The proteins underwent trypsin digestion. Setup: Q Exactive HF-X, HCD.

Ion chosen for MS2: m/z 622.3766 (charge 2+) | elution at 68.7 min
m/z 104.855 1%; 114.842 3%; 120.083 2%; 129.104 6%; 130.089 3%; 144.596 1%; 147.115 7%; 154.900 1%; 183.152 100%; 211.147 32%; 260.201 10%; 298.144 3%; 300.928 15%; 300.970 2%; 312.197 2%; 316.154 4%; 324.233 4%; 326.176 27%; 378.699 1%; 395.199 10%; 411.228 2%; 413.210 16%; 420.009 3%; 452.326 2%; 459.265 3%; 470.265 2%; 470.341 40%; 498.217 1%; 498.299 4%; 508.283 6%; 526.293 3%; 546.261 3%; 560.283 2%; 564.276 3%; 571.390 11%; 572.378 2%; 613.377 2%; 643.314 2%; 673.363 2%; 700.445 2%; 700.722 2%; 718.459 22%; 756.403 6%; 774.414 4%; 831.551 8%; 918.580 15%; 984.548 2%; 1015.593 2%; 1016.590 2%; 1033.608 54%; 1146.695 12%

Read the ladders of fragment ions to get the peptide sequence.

For precursor m/z 622.3766 and charge 2+: neutral mass 1242.739 Da.

From the C-terminus, the y series, with water plus one proton (19.018) as its origin:
y1 147.115: +128.097 = K
y2 260.201: +113.086 = L/I
y4 470.341: +210.140 = possibly L/I + P (order not shown)
y5 571.390: +101.049 = T
y6 718.459: +147.069 = F
y7 831.551: +113.092 = L/I
y8 918.580: +87.029 = S
y9 1033.608: +115.028 = D
y10 1146.695: +113.087 = L/I
From: last y ion; to: whole peptide (MH+); difference: 97.05 = P

Starting from a proton (1.007), the b series reads from the N-terminus:
b2 211.147: +210.140 = possibly L/I + P (order not shown)
b3 326.176: +115.029 = D
b4 413.210: +87.034 = S
b5 526.293: +113.083 = L/I
b6 673.363: +147.070 = F
b7 774.414: +101.051 = T
b9 984.548: +210.134 = possibly L/I + P (order not shown)
Subtracting water and the last b ion from MH+: 241.19 = possibly K + L/I (order not shown)

So far the sequence reads PLDSLFT[gap 210.134]LK, with masses in place of the unread parts. L is written for L/I.

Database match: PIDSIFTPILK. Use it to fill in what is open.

- PI: calculated 210.137, observed 210.134
Peptide mass: 1242.722 Da (calculated).

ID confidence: 99%
Peak labels: y1 (147.12), y2 (260.20), y4 (470.34), y5 (571.39), y6 (718.46), y7 (831.55), y8 (918.58), y9 (1033.61), y10 (1146.70), b2 (211.15), b3 (326.18), b4 (413.21), b5 (526.29), b6 (673.36), b7 (774.41), b9 (984.55), y1-H2O (129.10), y1-NH3 (130.09), y4-H2O (452.33), y6-H2O (700.45), y9-H2O (1015.59), y9-NH3 (1016.59), b4-H2O (395.20), b5-H2O (508.28), b7-H2O (756.40), a2 (183.15), a5 (498.30), p-H2O^2 (613.38), internal-IDS-H2O (298.14), internal-TPI (312.20), internal-IDS (316.15), internal-PIL (324.23), internal-IFTP (459.27), immonium F (120.08)